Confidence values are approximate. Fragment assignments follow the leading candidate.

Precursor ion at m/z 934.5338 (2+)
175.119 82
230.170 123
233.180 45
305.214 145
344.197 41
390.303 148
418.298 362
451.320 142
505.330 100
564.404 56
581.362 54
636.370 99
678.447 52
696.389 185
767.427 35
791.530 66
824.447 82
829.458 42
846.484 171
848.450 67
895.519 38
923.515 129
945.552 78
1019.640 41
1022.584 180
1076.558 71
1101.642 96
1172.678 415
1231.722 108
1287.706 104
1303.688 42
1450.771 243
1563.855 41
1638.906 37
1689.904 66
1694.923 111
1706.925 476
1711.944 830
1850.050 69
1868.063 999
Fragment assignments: 175.12 y1, 846.48 y7, 945.55 y8, 1101.64 y10, 1172.68 y11, 1287.71 y12, 1450.77 y13, 418.30 b1, 581.36 b2, 696.39 b3, 767.43 b4, 824.45 b5, 923.52 b6, 1022.58 b7, 829.46 y7-NH3, 390.30 a1, 895.52 a6, 1868.06 precursor, 344.20 internal PVF, 305.21 cleaved tag
Best match: [TMTpro]-LYDAGVVPVFLTNR
ID confidence: 0.99
Other candidates: none close
Modifications: a TMTpro tag on the N-terminus; Formula: C81[13C]7H139N19[15N]2O23; Bonds covered: 8 of 13

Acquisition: Taxon: Python bivittatus. Sample details: material: heart ventricle tissue; mixed: pooled feeding timepoints (TMT multiplex). Protein cleavage by trypsin. Instrument | Q Exactive HF-X. The software merged each recognised isotope cluster into one peak at charge 1.